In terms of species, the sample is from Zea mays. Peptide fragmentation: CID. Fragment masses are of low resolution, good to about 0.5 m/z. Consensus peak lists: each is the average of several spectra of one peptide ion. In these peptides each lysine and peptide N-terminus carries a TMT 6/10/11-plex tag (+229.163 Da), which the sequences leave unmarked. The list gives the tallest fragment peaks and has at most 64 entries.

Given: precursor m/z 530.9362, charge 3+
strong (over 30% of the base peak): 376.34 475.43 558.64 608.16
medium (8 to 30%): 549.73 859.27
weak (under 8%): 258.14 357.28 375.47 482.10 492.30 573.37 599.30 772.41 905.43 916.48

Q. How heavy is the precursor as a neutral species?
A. M = (m/z − 1.00728) × 3 = 1589.787 Da.

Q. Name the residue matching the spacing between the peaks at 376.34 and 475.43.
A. Observed difference: 99.09. Matching residue: valine (V). Residue mass: 99.07.

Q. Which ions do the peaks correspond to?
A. y1 376.34, y2 475.43, b8-H2O(2+) 549.73, b8(2+) 558.64, y9(2+) or b9(2+) 608.16, b4 772.41, b5 859.27, b6 916.48

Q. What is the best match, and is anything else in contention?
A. M(ox)M(ox)M(ox)TSGEAVK (0.99)

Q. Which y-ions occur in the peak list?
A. y1 and y2.

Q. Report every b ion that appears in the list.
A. b4, b5, b6 and b8.